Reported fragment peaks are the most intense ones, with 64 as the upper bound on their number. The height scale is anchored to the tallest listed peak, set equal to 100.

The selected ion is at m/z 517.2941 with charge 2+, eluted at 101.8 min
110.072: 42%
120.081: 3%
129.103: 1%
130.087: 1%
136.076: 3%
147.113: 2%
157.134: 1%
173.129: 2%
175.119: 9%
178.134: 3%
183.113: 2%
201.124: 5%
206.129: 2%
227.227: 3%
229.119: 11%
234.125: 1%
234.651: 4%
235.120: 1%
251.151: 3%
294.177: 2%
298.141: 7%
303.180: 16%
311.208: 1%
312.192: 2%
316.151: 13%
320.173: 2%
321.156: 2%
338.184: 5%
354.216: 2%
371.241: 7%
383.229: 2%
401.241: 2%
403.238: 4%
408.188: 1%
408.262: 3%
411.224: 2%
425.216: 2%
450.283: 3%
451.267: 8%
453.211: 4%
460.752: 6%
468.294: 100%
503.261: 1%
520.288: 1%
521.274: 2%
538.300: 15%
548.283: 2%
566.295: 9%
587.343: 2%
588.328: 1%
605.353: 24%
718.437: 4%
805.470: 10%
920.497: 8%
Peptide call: LDSLHPPVR, probability 99%
Modifications: none
Elemental formula: C46H76N14O13
Calculated monoisotopic mass: 1032.5716 Da
Error: +2.0 ppm
Backbone bonds with an ion: 7 of 8
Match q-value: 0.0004
Protein: Elongation factor 1-alpha (eef1a1l3, Q7ZWA1)
Location: 257-265
Cleavage: one end was not made by the enzyme
Stretches of unproven order: P7-V8
Peak labels: immonium H at 110.072 | y1 at 175.119 | a2 at 201.124 | b2 at 229.119 | y4++ at 234.651 | int(HP) at 235.120 | int(LH) at 251.151 | b3-H2O at 298.141 | y5++ at 303.180 | b3 at 316.151 | int(SLH-H2O) at 320.173 | int(SLH) at 338.184 | y3-NH3 at 354.216 | y3 at 371.241 | y7++ at 403.238 | b4-H2O at 411.224 | y4-H2O at 450.283 | y4-NH3 at 451.267 | int(DSLH) at 453.211 | y8++ at 460.752 | y4 at 468.294 | a5 at 538.300 | b5-H2O at 548.283 | b5 at 566.295 | y5-NH3 at 588.328 | y5 at 605.353 | y6 at 718.437 | y7 at 805.470 | y8 at 920.497

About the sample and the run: In terms of species, the sample is from Danio rerio. Enzyme: trypsin. Fragmented by HCD.